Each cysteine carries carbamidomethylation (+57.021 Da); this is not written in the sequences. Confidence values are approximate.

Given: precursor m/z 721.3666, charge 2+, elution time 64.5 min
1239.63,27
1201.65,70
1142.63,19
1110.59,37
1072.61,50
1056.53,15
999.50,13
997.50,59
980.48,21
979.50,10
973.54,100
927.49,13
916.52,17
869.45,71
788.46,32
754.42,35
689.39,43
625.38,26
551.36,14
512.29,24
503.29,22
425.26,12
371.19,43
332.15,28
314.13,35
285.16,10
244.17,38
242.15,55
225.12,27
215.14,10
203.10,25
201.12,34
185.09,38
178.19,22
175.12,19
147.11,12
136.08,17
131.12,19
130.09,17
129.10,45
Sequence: TTELQDELSHLR
Conf.: 99%
Modified residues: none | Monoisotopic mass: 1440.7209 Da | Intensity explained: 42% | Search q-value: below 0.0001 | From protein: Mitochondrial fission regulator 1-like (MTFR1L, Q9H019) | Protein positions: 128-139 | Precursor neutral mass: 1440.719 Da
Peak annotations:
175.12	y1
185.09	b2-H2O
203.10	b2
314.13	b3-H2O
332.15	b3
371.19	int. ELQ
425.26	y3
512.29	y4
625.38	y5
754.42	y6
869.45	y7
979.50	y8-H2O
980.48	y8-NH3
997.50	y8
1110.59	y9
1239.63	y10

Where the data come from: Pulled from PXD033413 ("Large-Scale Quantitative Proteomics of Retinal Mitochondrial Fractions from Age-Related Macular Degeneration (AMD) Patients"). The sample derives from Homo sapiens. Sample details: material: retinal pigment epithelium, organelle-enriched fraction; clinical group: no AMD (Minnesota Grading System stage 1). The peptides come from proteins digested with trypsin. What were the spectra measured on? Orbitrap Fusion Lumos.